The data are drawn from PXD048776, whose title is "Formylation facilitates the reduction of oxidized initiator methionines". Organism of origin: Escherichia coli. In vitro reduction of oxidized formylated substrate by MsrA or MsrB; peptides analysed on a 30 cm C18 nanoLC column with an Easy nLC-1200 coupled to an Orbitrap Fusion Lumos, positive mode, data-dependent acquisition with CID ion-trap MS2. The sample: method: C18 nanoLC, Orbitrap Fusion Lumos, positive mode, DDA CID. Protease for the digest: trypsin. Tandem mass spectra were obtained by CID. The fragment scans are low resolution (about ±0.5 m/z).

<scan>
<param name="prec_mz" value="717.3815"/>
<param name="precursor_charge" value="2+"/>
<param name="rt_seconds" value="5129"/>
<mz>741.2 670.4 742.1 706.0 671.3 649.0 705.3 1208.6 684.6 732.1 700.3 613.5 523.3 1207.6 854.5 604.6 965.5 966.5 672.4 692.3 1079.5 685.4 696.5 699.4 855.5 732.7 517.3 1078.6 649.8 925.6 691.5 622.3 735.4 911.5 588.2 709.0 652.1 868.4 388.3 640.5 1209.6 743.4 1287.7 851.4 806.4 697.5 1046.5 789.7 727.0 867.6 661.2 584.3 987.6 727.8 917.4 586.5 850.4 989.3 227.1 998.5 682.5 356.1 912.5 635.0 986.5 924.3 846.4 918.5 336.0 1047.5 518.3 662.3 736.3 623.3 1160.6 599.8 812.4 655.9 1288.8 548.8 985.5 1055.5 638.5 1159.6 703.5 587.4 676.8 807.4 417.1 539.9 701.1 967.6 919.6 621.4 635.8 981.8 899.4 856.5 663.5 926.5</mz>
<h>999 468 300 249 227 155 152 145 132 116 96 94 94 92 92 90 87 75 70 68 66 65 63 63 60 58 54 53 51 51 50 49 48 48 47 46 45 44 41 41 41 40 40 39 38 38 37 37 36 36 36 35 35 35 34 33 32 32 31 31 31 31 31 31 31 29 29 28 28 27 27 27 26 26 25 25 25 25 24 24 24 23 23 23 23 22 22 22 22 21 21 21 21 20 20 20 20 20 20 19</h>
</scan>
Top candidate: LIELDDFAELQK 0.90
Molecular formula: C65H104N14O22
Monoisotopic mass: 1432.7450 Da
Precursor error: +2.4 ppm
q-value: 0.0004
From protein: Bifunctional protein PutA (putA, P09546)
Location: 1006-1017
Organism: Escherichia coli
Observed mass: 1432.748 Da
Specificity: one end was not made by the enzyme
Fragment ions: [(1207.6, "y10"), (604.6, "y10^2"), (965.5, "y8"), (699.4, "b6"), (517.3, "y4"), (1078.6, "y9"), (735.4, "y6"), (588.2, "y5"), (388.3, "y3"), (1287.7, "b11"), (1046.5, "b9"), (584.3, "b5"), (917.4, "b8"), (850.4, "y7"), (227.1, "b2"), (846.4, "b7"), (1047.5, "b9+i"), (736.3, "y6+i"), (1288.8, "b11+i"), (1159.6, "b10"), (899.4, "b8-H2O")]